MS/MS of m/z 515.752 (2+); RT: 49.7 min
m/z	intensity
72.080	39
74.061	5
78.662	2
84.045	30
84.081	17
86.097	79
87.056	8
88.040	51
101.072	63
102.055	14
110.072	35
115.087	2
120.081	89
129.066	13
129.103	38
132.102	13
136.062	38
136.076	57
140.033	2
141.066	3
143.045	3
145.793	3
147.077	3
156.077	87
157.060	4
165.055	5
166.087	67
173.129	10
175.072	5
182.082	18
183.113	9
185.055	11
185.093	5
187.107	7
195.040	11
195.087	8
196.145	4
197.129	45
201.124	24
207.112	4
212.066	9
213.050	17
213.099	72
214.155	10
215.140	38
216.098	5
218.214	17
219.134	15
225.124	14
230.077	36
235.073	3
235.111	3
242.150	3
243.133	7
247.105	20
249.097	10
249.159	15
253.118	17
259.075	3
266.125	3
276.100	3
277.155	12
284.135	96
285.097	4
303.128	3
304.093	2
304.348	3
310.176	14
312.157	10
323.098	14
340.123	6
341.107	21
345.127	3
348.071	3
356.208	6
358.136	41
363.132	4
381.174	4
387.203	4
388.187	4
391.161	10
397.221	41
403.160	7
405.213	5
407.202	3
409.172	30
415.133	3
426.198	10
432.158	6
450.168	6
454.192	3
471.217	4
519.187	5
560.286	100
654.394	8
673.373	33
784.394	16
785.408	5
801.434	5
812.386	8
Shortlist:
1. DNQIYIAGH	0.99
Backbone bonds with an ion: 7 of 8
Species: Homo sapiens
Measured neutral mass: 1029.489 Da
Explained peaks:
| m/z | ion |
|---|---|
| 84.045 | Imm-Q-17 |
| 86.097 | Imm-L/I |
| 87.056 | Imm-N |
| 88.040 | a1 |
| 101.072 | Imm-Q |
| 110.072 | Imm-H |
| 129.066 | AG internal |
| 136.076 | Imm-Y |
| 156.077 | y1 |
| 195.087 | y2-18 |
| 212.066 | b2-18 |
| 213.050 | b2-17 |
| 213.099 | y2 |
| 214.155 | QI-28 internal |
| 230.077 | b2 |
| 242.150 | QI internal |
| 249.159 | IY-28 internal |
| 266.125 | y3-18 |
| 277.155 | IY internal |
| 284.135 | y3 |
| 340.123 | b3-18 |
| 341.107 | b3-17 |
| 358.136 | b3 |
| 397.221 | y4 |
| 405.213 | QIY internal |
| 454.192 | b4-17 |
| 471.217 | b4 |
| 560.286 | y5 |
| 673.373 | y6 |
| 784.394 | y7-17 |
| 801.434 | y7 |

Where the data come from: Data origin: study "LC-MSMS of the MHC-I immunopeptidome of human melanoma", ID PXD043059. Source organism: Homo sapiens. The sample: extract: MHC class I immunoprecipitated peptides. These are peptides measured without any protease digest. The instrument in this experiment was orbitrap.